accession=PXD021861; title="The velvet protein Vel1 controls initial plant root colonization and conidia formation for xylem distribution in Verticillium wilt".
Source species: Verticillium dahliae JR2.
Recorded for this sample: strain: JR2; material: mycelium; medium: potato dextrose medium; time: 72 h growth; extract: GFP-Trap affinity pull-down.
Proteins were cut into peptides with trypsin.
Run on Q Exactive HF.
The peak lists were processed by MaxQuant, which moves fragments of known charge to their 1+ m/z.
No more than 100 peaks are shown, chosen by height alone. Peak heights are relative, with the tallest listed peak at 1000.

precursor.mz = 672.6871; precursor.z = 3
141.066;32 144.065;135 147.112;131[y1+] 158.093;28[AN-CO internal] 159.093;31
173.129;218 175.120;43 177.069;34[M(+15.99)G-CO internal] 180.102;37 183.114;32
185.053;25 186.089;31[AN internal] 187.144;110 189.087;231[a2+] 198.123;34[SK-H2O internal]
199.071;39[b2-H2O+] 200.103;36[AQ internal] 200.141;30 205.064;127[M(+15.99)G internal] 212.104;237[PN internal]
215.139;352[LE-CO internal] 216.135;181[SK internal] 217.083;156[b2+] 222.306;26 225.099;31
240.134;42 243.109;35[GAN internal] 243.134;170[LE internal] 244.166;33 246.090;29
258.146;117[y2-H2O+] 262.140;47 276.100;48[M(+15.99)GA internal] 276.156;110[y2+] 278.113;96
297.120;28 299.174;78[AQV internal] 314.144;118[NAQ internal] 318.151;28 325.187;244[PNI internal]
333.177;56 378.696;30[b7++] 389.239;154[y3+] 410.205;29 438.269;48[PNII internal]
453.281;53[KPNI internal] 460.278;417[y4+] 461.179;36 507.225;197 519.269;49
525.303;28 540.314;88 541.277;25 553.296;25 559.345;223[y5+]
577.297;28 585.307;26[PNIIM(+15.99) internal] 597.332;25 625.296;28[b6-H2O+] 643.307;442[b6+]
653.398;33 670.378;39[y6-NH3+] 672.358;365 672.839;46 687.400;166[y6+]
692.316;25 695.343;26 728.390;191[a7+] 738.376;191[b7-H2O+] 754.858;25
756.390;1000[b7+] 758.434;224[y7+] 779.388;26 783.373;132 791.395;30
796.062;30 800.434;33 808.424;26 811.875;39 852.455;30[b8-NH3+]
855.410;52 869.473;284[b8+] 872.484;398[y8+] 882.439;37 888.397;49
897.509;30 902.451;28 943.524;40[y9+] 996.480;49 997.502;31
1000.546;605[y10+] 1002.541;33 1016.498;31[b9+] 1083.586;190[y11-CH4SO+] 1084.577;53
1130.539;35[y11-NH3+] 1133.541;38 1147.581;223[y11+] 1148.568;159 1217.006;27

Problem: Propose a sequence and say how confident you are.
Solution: DTSKPNIIM(+15.99)GANAQVALEK
Confidence in the match: 99%

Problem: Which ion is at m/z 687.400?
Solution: The peak at m/z 687.400 comes from y6+, that is, the last 6 residues (QVALEK), charge 1+.

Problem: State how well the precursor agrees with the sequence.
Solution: m/z calculated: 672.6859. Resulting error: +1.8 ppm.